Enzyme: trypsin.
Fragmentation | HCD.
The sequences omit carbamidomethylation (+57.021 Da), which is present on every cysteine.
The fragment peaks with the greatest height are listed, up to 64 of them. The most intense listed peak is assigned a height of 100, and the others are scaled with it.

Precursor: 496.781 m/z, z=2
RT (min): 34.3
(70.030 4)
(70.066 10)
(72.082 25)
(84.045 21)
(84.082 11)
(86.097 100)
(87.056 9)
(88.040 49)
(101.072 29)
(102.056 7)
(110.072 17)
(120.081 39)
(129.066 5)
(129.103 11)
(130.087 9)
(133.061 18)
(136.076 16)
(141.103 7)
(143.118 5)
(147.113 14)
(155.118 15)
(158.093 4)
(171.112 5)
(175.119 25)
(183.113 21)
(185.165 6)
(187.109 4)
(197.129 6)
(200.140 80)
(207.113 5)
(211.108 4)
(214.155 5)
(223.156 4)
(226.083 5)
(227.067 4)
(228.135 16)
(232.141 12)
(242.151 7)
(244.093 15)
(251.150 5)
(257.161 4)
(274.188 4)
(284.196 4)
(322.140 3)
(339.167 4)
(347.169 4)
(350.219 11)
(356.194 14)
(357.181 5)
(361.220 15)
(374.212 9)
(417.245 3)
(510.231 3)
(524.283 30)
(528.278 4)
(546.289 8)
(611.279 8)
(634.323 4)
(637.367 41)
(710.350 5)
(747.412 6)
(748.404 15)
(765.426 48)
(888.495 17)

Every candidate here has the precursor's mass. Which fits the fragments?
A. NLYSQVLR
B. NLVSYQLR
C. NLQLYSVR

Candidate C. A count of matched b and y ions gives 3 for A, 3 for B and 8 for C.

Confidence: confident
Labelled peaks: imm V at 72.08, imm Q-NH3 at 84.05, imm L/I at 86.10, a1 at 87.06, imm Q at 101.07, imm Y at 136.08, y1-NH3 at 158.09, y1 at 175.12, SV internal at 187.11, a2 at 200.14, b2-NH3 at 211.11, LQ-CO internal at 214.16, b2 at 228.14, LQ internal at 242.15, y2-NH3 at 257.16, y2 at 274.19, b3-NH3 at 339.17, b3 at 356.19, y3 at 361.22, y6-H2O++ at 374.21, y4 at 524.28, y5 at 637.37, y6-H2O at 747.41, y6-NH3 at 748.40, y6 at 765.43